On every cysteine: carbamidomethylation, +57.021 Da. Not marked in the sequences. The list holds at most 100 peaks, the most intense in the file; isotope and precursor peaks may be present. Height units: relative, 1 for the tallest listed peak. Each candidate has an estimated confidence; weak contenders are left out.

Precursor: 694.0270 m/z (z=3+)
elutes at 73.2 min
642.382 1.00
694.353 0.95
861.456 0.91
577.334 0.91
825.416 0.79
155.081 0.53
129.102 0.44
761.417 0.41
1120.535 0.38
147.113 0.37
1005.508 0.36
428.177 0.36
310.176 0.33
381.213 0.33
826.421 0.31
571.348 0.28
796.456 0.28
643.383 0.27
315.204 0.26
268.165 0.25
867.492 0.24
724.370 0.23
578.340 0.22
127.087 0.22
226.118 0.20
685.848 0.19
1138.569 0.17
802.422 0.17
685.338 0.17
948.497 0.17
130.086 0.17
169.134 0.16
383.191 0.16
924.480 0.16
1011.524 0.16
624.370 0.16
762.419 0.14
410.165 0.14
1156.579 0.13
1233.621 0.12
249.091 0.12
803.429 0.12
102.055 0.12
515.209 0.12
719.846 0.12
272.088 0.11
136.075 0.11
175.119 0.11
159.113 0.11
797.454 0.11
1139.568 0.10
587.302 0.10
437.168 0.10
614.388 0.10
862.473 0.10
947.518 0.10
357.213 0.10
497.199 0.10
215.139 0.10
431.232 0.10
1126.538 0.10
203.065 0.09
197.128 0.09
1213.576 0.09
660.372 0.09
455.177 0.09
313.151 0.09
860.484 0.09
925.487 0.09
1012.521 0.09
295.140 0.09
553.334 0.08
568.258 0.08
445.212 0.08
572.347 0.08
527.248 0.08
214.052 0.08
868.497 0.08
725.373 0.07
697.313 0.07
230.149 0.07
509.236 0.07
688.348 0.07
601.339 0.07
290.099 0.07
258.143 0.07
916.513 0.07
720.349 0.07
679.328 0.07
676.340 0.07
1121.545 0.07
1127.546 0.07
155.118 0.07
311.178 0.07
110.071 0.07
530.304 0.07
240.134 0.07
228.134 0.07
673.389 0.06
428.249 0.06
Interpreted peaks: y1 +K at 147.113 | y2 +Y at 310.176 | y3 +A at 381.213 | y5 +PV at 577.334 | y6 +M[Oxidation] at 724.370 | y7 +T at 825.416 | y8 +V at 924.480 | y9 +S at 1011.524 | y10 +D at 1126.538 | y11 +S at 1213.576 | y14^2 +PGA at 719.846 | b2 +KE at 258.143 | b3 +V at 357.213 | b5 +TL at 571.348 | b6 +A at 642.382 | b8 +PG at 796.456 | b9 +A at 867.492 | b12 +SDS at 1156.579 | y1-H2O at 129.102 | y1-NH3 at 130.086 | y6-CH4SO at 660.372 | y7-CH4SO at 761.417 | y8-CH4SO at 860.484 | y9-CH4SO at 947.518 | b2-H2O at 240.134 | b5-H2O at 553.334 | b6-H2O at 624.370 | b12-H2O at 1138.569 | a2 at 230.149 | a6 at 614.388 | precursor-NH3^3 at 688.348 | internal PG-CO at 127.087 | internal PG at 155.081 | internal PV-CO at 169.134 | internal PV at 197.128 | internal SD at 203.065 | internal TL at 215.139 | internal APG at 226.118 | internal TM[Oxidation] at 249.091 | internal PVA at 268.165 | internal SDS-H2O at 272.088 | internal SDS at 290.099 | internal PGAS at 313.151 | internal PGASD at 428.177 | internal PVAY at 431.232 | internal VTM[Oxidation]P at 445.212 | internal PGASDS at 515.209 | immonium E at 102.055 | immonium Y at 136.075 | y2 iso1 at 311.178 | b5 iso1 at 572.347 | y5 iso1 at 578.340 | b6 iso1 at 643.383 | y14^2 iso1 at 720.349 | y6 iso1 at 725.373 | y7-CH4SO iso1 at 762.419 | b8 iso1 at 797.454 | y7 iso1 at 826.421 | b9 iso1 at 868.497 | y8 iso1 at 925.487 | y9 iso1 at 1012.521 | y10 iso1 at 1127.546 | b12-H2O iso1 at 1139.568
Proposed peptide: KEVTLAPGASDSVTM[Oxidation]PVAYK (0.99)
Chemical formula: C91H150N22O31S | Calculated mass: 2079.0558 Da | Precursor mass error: +1.6 ppm | Species: Mus musculus | Precursor neutral mass: 2079.059 Da

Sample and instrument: Organism(s): Mus musculus. Conditions of this sample: genotype: wild type; material: spleen; extract: integral membrane fraction (carbonate-extracted); time: adult. The digestion used trypsin.